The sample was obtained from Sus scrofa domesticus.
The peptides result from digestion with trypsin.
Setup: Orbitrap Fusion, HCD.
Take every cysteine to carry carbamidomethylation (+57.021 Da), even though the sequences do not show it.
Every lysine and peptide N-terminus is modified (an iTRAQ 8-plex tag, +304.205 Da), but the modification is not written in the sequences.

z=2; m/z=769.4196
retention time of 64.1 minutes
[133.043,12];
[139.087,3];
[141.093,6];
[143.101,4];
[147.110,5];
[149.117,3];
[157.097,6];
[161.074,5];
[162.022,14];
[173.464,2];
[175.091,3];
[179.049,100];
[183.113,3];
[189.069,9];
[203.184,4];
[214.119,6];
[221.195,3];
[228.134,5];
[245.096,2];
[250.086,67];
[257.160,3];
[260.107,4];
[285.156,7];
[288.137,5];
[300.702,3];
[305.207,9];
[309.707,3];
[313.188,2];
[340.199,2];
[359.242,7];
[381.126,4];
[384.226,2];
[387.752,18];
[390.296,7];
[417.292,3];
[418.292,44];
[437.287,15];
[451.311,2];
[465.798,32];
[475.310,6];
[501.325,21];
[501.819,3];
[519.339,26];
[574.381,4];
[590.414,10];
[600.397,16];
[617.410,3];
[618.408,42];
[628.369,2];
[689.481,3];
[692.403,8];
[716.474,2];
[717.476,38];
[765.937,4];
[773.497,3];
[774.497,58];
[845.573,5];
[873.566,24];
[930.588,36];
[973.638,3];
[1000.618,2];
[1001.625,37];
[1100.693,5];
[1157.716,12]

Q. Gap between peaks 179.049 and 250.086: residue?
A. The gap comes to 71.037. The residue that fits is alanine (A), residue mass 71.037.

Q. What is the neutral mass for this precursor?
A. Computed: 1536.825 Da. Method: (m/z − 1.00728) × 2.

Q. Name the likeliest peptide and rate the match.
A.
* ITVVGVGAVGMAC, 99%

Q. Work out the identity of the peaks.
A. 133.043 is imm. C(cam), 157.097 is internal VG, 161.074 is internal GM-28, 179.049 is y1, 189.069 is internal GM, 214.119 is internal GVG, 228.134 is internal VGA, 250.086 is y2, 260.107 is internal GMA, 285.156 is internal GVGA, 288.137 is internal VGM, 313.188 is internal VGVG, 381.126 is y3, 390.296 is a1, 418.292 is b1, 501.325 is b2-18, 519.339 is b2, 590.414 is a3, 600.397 is b3-18, 618.408 is b3, 689.481 is a4, 717.476 is b4, 774.497 is b5, 845.573 is a6, 873.566 is b6, 930.588 is b7, 1001.625 is b8, 1100.693 is b9, 1157.716 is b10

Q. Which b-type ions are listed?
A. b1, b2, b3, b4, b5, b6, b7, b8, b9 and b10.

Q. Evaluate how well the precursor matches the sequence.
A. The m/z should be 769.4228 in theory, so the error is -4.2 ppm.

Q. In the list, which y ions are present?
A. y1, y2 and y3.

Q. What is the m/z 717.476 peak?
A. At m/z 717.476 the ion is b4, which denotes the first 4 residues (ITVV), charge 1+.